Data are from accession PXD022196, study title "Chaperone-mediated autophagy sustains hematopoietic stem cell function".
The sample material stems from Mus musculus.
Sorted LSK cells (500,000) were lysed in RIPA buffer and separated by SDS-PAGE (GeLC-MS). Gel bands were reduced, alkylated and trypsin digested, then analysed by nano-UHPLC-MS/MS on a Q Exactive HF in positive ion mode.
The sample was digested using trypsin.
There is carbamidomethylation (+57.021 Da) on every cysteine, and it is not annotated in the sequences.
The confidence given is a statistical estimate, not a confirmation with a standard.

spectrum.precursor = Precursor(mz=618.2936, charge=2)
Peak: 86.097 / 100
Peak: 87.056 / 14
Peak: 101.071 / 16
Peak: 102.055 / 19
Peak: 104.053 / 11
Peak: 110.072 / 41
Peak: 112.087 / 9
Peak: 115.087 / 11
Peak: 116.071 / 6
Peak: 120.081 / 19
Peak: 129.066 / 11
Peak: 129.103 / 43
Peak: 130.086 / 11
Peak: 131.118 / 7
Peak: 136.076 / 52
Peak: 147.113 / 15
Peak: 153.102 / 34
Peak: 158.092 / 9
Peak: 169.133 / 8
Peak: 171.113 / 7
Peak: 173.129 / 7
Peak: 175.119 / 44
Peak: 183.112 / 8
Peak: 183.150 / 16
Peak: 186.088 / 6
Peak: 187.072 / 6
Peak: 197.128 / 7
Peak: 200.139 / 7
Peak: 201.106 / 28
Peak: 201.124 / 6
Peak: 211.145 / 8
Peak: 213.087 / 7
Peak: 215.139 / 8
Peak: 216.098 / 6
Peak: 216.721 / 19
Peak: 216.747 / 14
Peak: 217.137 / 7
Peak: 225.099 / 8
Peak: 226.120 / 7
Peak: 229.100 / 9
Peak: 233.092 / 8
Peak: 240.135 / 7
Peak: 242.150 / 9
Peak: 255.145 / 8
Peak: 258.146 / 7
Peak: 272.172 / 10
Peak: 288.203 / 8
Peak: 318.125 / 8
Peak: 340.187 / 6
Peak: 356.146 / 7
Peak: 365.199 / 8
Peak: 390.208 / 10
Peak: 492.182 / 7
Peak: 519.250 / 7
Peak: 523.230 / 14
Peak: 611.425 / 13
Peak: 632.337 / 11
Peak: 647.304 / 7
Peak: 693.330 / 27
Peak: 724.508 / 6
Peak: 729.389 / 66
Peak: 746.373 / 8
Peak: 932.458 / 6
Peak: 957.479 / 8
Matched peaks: 175.119 y(1), 390.208 y(3), 519.250 y(4), 632.337 y(5), 729.389 y(6), 365.199 y(6)^2, 957.479 y(8), 158.092 y(1)-NH3, 340.187 int PLE, 86.097 Imm-L/I, 101.071 Imm-Q, 102.055 Imm-E, 104.053 Imm-M, 112.087 Imm-R-NH3, 136.076 Imm-Y
Best hit: YDPMPLESQR, probability 99%
Chemical formula: C53H82N14O18S
Calculated monoisotopic mass: 1234.5652 Da
Precursor mass error: +6.0 ppm
Matched intensity: 40%
Bonds covered: 6 of 9
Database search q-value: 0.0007
Protein's organism: Mus musculus
Precursor neutral mass: 1234.573 Da
Residues the ladder does not order: Y1-D2, P3-M4, S8-Q9